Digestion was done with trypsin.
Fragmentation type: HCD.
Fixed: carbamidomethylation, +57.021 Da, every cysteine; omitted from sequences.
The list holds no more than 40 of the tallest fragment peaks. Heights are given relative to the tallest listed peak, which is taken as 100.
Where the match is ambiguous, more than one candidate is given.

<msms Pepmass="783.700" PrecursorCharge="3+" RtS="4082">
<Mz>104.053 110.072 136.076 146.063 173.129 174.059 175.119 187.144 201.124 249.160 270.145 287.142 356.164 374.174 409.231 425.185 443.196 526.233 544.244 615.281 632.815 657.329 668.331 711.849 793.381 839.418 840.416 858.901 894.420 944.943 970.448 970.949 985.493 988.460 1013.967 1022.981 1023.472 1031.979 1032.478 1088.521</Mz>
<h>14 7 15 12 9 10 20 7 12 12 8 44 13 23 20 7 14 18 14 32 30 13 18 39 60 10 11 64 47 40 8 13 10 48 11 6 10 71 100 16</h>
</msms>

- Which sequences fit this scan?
  (ac)-MLSSTAMYSAPGRDLGMEPHR, 99%

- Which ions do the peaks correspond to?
  175.119 y1 | 409.231 y3 | 839.418 y7 | 632.815 y11^2 | 668.331 y12^2 | 711.849 y13^2 | 793.381 y14^2 | 858.901 y15^2 | 894.420 y16^2 | 944.943 y17^2 | 988.460 y18^2 | 1031.979 y19^2 | 1088.521 y20^2 | 174.059 b1 | 287.142 b2 | 374.174 b3 | 1023.472 y19-NH3^2 | 356.164 b3-H2O | 443.196 b4-H2O | 544.244 b5-H2O | 615.281 b6-H2O | 146.063 a1 | 173.129 LS-CO internal | 201.124 LS internal | 104.053 imm M | 110.072 imm H | 136.076 imm Y | 840.416 y7 M+1 | 1032.478 y19^2 M+1

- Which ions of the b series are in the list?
  b1, b2 and b3.

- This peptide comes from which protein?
  Proteasome subunit beta type-1 (PSMB1, P20618), residues 1 to 21.

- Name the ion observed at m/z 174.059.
  The ion at m/z 174.059 is b1, corresponding to the first residue (M), charge 1+.